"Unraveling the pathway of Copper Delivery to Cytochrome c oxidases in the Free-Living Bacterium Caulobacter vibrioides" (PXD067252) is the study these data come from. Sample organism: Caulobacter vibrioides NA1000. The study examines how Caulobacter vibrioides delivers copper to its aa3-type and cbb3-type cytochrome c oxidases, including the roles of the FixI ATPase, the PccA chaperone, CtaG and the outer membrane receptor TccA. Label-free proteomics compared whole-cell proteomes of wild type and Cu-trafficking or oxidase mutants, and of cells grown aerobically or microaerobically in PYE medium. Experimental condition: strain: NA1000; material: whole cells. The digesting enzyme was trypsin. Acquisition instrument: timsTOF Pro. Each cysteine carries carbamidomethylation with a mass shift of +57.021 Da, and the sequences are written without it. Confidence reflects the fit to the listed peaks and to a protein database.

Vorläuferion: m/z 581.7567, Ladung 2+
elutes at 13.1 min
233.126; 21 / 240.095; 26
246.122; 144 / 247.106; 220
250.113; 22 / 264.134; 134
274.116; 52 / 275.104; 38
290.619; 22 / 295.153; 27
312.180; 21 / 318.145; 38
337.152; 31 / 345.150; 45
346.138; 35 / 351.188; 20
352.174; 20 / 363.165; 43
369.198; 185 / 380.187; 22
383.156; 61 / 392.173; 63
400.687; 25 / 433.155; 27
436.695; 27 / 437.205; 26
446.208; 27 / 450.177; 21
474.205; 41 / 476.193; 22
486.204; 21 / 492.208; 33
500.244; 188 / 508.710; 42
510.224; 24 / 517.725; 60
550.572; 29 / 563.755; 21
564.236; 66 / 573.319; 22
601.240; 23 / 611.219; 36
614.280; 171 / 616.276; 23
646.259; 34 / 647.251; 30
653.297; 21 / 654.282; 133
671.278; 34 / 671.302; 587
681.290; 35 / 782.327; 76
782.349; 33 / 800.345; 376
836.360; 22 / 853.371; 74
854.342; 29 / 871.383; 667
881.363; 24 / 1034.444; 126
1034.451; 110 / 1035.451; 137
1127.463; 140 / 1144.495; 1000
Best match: QYAEGNMGHR (prob. 0.99)
Chemical formula: C47H71N17O16S
Precursor error: +0.3 ppm
Intensity explained: 54%
Backbone bonds with an ion: 8 of 9
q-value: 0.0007
Organism: Caulobacter vibrioides
Precursor neutral mass: 1161.499 Da
Peaks accounted for: 312.18 y2+, 369.20 y3+, 500.24 y4+, 614.28 y5+, 671.30 y6+, 800.35 y7+, 871.38 y8+, 1034.45 y9+, 517.73 y9++, 363.17 b3+, 492.21 b4+, 295.15 y2-NH3+, 351.19 y3-H2O+, 352.17 y3-NH3+, 654.28 y6-NH3+, 782.33 y7-H2O+, 853.37 y8-H2O+, 274.12 b2-H2O+, 275.10 b2-NH3+, 346.14 b3-NH3+, 264.13 a2+, 1035.45 y9+ isotope